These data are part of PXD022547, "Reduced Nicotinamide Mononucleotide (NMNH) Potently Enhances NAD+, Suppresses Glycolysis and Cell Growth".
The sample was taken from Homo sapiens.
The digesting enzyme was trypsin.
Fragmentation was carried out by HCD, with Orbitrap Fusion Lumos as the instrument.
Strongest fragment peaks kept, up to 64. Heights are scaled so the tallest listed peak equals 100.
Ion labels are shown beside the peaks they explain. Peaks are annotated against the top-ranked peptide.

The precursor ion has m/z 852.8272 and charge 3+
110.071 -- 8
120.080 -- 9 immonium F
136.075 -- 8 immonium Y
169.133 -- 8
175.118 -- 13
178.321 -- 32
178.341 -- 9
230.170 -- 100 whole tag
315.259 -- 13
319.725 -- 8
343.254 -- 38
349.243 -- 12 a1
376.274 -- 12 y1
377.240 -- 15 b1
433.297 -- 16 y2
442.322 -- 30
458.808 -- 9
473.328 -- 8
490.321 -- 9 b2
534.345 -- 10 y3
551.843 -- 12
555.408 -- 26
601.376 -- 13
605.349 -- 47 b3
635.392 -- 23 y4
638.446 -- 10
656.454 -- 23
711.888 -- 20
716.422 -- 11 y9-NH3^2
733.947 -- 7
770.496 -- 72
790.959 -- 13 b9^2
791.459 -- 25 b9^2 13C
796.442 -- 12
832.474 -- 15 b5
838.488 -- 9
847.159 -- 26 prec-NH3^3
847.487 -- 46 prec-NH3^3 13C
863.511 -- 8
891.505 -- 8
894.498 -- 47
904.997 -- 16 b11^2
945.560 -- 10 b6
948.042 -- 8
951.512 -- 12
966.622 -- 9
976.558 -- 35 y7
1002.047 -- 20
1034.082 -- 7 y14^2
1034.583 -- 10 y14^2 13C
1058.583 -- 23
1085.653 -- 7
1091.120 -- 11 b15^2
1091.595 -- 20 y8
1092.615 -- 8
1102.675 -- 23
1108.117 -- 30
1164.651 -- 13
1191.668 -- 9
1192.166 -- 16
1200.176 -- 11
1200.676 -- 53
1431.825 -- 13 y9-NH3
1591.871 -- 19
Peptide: [+229.1629]-FLDINLYK[+229.1629]DNNITTGK[+229.1629]
Assignment confidence: near certain
Modifications: a TMT 6/10/11-plex tag on the N-terminus, a TMT 6/10/11-plex tag on K8 and a TMT 6/10/11-plex tag on K16
Calculated monoisotopic mass: 2555.4568 Da
Error: +1.2 ppm
Bonds covered: 12 of 15
Protein's organism: Homo sapiens
Residues the ladder does not order: I4-N5, Y7-K8